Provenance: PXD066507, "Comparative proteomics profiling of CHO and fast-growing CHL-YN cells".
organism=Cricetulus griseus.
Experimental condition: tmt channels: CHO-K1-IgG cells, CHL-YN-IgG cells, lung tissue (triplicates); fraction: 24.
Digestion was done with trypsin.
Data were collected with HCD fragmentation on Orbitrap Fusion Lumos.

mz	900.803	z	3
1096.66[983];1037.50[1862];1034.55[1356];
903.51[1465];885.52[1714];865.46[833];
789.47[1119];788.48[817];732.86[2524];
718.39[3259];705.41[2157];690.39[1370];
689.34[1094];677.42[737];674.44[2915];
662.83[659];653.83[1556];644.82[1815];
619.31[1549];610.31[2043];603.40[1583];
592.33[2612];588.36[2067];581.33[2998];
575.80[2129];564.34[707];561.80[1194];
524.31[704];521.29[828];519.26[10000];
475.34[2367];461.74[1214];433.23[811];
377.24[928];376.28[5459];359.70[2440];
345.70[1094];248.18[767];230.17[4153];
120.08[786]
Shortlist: {"[+229.1629]-FFGHFGDLSSASAIMNN[+0.9840]AQVK[+229.1629]": 0.55, "[+229.1629]-FFGHFGDLSSASAIMN[+0.9840]NAQVK[+229.1629]": 0.45}
Precursor neutral mass: 2699.387 Da
Assignments for the first candidate: 376.28 is y1 | 475.34 is y2 | 603.40 is y3 | 674.44 is y4 | 789.47 is y5 | 903.51 is y6 | 1034.55 is y7 | 377.24 is b1 | 524.31 is b2 | 581.33 is b3 | 718.39 is b4 | 359.70 is b4(2+) | 865.46 is b5 | 433.23 is b5(2+) | 461.74 is b6(2+) | 1037.50 is b7 | 519.26 is b7(2+) | 575.80 is b8(2+) | 619.31 is b9(2+) | 662.83 is b10(2+) | 610.31 is b9-H2O(2+) | 653.83 is b10-H2O(2+) | 689.34 is b11-H2O(2+) | 732.86 is b12-H2O(2+) | 690.39 is a4 | 120.08 is immonium F | 230.17 is tag ion